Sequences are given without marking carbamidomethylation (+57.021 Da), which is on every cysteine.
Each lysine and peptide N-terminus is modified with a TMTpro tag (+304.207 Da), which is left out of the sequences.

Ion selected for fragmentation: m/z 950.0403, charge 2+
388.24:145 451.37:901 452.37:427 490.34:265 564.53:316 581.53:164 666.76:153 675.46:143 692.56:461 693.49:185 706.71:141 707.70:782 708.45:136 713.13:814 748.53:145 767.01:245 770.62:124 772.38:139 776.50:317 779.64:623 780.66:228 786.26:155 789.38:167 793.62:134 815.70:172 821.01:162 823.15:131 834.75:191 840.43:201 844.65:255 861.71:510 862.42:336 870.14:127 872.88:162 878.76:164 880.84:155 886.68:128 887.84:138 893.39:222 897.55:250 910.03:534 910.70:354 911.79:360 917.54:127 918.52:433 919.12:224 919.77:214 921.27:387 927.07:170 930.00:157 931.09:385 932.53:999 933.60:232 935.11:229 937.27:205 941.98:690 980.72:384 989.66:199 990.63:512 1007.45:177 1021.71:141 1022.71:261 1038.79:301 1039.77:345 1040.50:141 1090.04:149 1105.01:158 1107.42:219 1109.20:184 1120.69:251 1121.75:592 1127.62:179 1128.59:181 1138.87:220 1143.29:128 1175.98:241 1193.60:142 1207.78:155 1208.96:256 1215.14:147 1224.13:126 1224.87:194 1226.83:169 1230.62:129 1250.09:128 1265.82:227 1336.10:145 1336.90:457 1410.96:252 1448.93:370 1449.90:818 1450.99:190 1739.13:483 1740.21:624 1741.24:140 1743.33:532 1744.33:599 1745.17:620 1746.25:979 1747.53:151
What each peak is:
451.37	y1
564.53	y2
692.56	y4
779.64	y5
910.70	y6
1038.79	y7
1224.87	y9
490.34	b2
675.46	b4
861.71	b6
989.66	b7
1120.69	b8
1207.78	b9
1448.93	b12
1021.71	y7-17
844.65	b6-17
941.98	parent-17^2
693.49	y4 M+1
780.66	y5 M+1
Proposed peptide: GQGQSVQMSGAIK
Posterior probability: 0.99
Molecular formula: C68[13C]14H141N19[15N]4O25S | Precursor mass error: +6.3 ppm | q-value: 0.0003 | Organism: Homo sapiens | Precursor neutral mass: 1898.066 Da

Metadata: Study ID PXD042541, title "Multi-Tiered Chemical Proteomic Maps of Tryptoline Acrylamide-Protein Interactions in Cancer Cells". The specimen is from Homo sapiens. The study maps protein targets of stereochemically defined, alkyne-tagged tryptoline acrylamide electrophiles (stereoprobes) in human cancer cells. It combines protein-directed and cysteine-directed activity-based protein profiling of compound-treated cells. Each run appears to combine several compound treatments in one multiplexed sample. Sample conditions: strain: Ramos; material: cells. The proteins underwent trypsin digestion. The technique used to fragment the peptides was CID. Low-resolution MS/MS; allow 0.5 m/z on fragment masses.